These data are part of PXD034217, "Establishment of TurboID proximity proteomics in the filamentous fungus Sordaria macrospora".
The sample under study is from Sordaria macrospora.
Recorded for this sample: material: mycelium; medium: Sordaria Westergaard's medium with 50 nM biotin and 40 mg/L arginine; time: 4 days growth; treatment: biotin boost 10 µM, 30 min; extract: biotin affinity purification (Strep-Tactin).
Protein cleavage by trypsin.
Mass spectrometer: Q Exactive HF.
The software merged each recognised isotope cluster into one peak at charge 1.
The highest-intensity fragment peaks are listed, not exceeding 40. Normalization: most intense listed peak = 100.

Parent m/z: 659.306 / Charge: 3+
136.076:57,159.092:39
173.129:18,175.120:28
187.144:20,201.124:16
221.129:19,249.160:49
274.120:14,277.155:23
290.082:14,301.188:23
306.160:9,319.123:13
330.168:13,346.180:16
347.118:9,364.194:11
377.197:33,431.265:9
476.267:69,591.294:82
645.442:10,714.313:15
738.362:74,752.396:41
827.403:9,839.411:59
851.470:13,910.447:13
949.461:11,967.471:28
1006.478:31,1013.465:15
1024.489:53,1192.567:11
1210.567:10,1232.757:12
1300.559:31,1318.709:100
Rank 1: LYSLEC[Carbamidomethyl]WGGATFDVAMR - 0.99
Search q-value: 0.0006
Taxon: Sordaria macrospora
Neutral mass: 1974.896 Da
Termini: one end was not made by the enzyme
Order not fixed by the main ion series: L1-Y2, S3-C6
Peak assignments: Imm-Y 136.076, Imm-W 159.092, int(SL-28) 173.129, y1 175.120, int(SL) 201.124, a2 249.160, b2 277.155, int(EC[Carbamidomethyl]) 290.082, y2 306.160, int(C[Carbamidomethyl]W-28) 319.123, int(SLE) 330.168, b3-18 346.180, int(C[Carbamidomethyl]W) 347.118, y3 377.197, y4 476.267, y5 591.294, y6 738.362, y7 839.411, y8 910.447, y9-18 949.461, y9 967.471, y10-18 1006.478, y10 1024.489, y11-18 1192.567, y11 1210.567